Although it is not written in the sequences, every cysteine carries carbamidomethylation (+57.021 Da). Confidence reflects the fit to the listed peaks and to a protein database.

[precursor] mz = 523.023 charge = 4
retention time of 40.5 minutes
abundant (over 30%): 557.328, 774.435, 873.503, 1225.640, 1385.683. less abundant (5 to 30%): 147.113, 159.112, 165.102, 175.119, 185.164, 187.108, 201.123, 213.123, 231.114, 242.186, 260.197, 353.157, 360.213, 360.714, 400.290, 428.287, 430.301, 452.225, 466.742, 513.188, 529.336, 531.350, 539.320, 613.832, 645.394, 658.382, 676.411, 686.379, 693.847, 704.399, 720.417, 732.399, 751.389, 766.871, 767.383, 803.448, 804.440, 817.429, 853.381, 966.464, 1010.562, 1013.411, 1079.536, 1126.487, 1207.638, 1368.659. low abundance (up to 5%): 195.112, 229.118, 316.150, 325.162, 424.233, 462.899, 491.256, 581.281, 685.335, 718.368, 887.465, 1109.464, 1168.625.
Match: KISVEFCGGTHVENTGLIK, 99%
Monoisotopic mass: 2088.0674 Da
Explained intensity: 54%
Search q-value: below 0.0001
Source protein: Alanine--tRNA ligase (ALA1, A0A8S8ZG11)
Protein positions: 855-873
Peak assignments: 147.113 y1+, 159.112 SV-CO internal, 187.108 SV internal, 201.123 IS internal, 229.118 VE internal, 242.186 b2+, 260.197 y2+, 316.150 SVE internal, 353.157 GGTH internal, 400.290 a4+, 428.287 b4+, 430.301 y4+, 452.225 b8-H2O++, 529.336 a5+, 531.350 y5+, 539.320 b5-H2O+, 557.328 b5+, 645.394 y6+, 704.399 b6+, 774.435 y7+, 873.503 y8+, 1010.562 y9+, 1168.625 y11+, 1207.638 y12-H2O+, 1368.659 y13-NH3+, 1385.683 y13+

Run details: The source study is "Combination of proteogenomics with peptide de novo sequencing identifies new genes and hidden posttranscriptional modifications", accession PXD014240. Biological source: Sordaria macrospora. The sample: strain: R19027 (wild type); genotype: wild type; genome: PRJNA391581; material: mycelium; time: 7 days; medium: BMM liquid medium; method: trypsin digestion, pH 8. Proteolysis was carried out with trypsin.